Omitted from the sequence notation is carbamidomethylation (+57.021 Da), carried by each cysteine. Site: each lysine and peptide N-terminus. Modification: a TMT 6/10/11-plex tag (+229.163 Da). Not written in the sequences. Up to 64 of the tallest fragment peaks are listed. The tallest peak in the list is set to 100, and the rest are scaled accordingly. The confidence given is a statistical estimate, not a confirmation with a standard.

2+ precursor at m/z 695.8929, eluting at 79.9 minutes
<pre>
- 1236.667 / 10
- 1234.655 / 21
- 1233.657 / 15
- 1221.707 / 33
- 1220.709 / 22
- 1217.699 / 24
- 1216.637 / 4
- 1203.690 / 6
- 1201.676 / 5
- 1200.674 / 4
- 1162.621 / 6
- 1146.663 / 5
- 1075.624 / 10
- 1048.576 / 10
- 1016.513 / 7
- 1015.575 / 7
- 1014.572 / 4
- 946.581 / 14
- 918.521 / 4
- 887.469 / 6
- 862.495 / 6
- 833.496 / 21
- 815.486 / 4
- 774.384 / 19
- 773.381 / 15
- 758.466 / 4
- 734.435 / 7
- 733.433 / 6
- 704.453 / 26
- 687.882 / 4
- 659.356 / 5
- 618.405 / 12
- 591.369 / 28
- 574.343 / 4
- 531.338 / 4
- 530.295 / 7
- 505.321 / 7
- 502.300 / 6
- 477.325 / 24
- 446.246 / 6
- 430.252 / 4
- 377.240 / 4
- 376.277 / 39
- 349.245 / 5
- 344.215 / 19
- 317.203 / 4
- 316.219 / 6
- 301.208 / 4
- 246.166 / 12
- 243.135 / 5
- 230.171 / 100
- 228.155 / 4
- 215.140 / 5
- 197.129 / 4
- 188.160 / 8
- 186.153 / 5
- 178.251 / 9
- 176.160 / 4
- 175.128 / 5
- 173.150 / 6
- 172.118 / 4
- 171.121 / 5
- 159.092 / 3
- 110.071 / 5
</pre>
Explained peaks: imm. W (159.092); intact tag (230.171); a1 (316.219); b1 (344.215); y1 (376.277); a2 (502.300); y2 (505.321); b2 (530.295); y3 (618.405); y4 (733.433); b4 (773.381)
Candidate peptides:
1) NWQDLEK - 99%
Mods: only the fixed ones | Theoretical neutral mass: 1389.7658 Da | Precursor mass error: +3.9 ppm | Share of listed intensity explained: 32% | Neutral mass: 1389.771 Da | Order taken from the database: none

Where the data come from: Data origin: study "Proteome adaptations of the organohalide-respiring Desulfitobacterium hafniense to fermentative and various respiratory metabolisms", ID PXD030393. The analysed material came from Desulfitobacterium hafniense DCB-2. Experimental condition: strain: DCB-2; material: cells; extract: OFF-Gel peptide fraction; fraction: 02. The enzyme used for digestion was trypsin. Run on Orbitrap Fusion Lumos, fragmented with HCD.